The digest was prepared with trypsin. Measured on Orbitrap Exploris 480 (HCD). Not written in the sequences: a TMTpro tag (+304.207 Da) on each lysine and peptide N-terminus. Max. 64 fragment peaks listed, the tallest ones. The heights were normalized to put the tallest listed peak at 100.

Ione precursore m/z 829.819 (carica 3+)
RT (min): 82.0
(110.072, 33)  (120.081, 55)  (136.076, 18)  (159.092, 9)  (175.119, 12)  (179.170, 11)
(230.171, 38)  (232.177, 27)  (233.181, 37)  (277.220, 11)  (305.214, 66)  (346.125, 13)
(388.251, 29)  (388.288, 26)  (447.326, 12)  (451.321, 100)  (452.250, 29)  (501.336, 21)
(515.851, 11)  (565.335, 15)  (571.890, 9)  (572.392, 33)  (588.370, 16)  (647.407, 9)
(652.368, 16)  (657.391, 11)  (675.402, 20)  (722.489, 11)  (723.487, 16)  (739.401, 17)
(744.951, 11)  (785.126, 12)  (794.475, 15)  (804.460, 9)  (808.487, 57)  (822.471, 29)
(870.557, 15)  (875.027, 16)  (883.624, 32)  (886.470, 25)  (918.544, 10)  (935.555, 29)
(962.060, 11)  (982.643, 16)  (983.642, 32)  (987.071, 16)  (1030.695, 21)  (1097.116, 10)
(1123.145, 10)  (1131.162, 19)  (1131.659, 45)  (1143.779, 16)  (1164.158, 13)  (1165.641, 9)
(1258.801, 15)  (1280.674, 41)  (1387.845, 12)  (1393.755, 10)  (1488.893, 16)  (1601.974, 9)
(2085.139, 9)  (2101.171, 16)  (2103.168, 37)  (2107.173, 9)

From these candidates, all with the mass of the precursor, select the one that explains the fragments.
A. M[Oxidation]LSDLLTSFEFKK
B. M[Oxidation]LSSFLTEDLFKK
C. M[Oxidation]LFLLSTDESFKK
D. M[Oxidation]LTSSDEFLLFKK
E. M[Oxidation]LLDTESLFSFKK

Chosen: B (M[Oxidation]LSSFLTEDLFKK). Counting the matched b and y ions gives 9 for A, 19 for B, 7 for C, 9 for D and 7 for E.

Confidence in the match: high, 99%
Peak identities: 451.321 is y1, 883.624 is y2, 1030.695 is y3, 515.851 is y3^2, 1143.779 is y4, 572.392 is y4^2, 1258.801 is y5, 1387.845 is y6, 1488.893 is y7, 744.951 is y7^2, 1601.974 is y8, 875.027 is y9^2, 918.544 is y10^2, 962.060 is y11^2, 452.250 is b1, 565.335 is b2, 652.368 is b3, 739.401 is b4, 886.470 is b5, 501.336 is b2-64, 588.370 is b3-64, 675.402 is b4-64, 822.471 is b5-64, 935.555 is b6-64, 1165.641 is b8-64, 1280.674 is b9-64, 1393.755 is b10-64, 808.487 is p-64^3, 346.125 is int(TED), 120.081 is immonium F, 305.214 is whole tag